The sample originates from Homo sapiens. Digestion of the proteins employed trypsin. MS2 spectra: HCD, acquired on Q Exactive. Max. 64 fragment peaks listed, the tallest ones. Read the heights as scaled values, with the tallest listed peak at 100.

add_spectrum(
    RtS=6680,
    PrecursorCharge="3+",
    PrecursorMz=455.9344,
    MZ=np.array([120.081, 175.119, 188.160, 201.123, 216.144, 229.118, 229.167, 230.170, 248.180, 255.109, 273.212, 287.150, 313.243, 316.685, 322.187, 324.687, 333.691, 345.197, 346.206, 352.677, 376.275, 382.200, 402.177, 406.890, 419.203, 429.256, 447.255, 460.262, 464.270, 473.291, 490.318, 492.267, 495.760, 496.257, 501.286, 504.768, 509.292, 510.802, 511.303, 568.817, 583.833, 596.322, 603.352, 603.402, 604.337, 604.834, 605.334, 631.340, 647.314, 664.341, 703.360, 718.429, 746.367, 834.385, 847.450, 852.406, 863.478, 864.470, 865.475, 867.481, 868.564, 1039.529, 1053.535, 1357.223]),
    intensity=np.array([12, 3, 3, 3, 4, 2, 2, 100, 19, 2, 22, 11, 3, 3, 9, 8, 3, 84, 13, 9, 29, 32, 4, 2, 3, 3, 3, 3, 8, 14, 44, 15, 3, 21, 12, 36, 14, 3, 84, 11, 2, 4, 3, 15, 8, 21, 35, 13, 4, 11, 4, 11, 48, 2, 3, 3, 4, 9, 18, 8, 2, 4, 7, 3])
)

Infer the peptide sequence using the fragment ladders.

Precursor neutral mass is 1364.781 Da (m/z 455.9344, charge state 3+).

Stepping through the y ions from the C-terminus, beginning from water plus a proton (19.018):
y1 376.275: +357.257 = K(+229.16)
y2 490.318: +114.043 = N
y3 603.402: +113.084 = L/I
y4 718.429: +115.027 = D
From the last y ion to the intact peptide (MH+): 647.36 = a stretch that the mass alone does not identify

Here is the b series, read from the N-terminus and starting from a proton (1.007):
b1 345.197: +344.190 = D with the terminal +229.16
b2 492.267: +147.070 = F

Between the cleavages of b 492.267 and y 718.429, by the precursor mass: 156.10 = R

The matched peptide is (tmt)-DFRDLNK(tmt), calculated mass 1364.782 Da. The masses do not tell L from I, so that choice is not read from the ladders.

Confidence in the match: almost certain, 99%
Interpreted peaks:
  230.17 whole tag
  345.20 b1
  511.30 y6^2+
  746.37 b4-NH3
  490.32 y2
  382.20 b4^2+
  376.28 y1
  492.27 b2
  603.40 y3
  473.29 y2-NH3
  631.34 b3-NH3
  120.08 Imm-F
  718.43 y4
  464.27 a2
  324.69 b3^2+
  429.26 y5-NH3^2+
  201.12 int(DL-CO)
  495.76 b6^2+
  419.20 int(FRD)
  229.12 int(DL)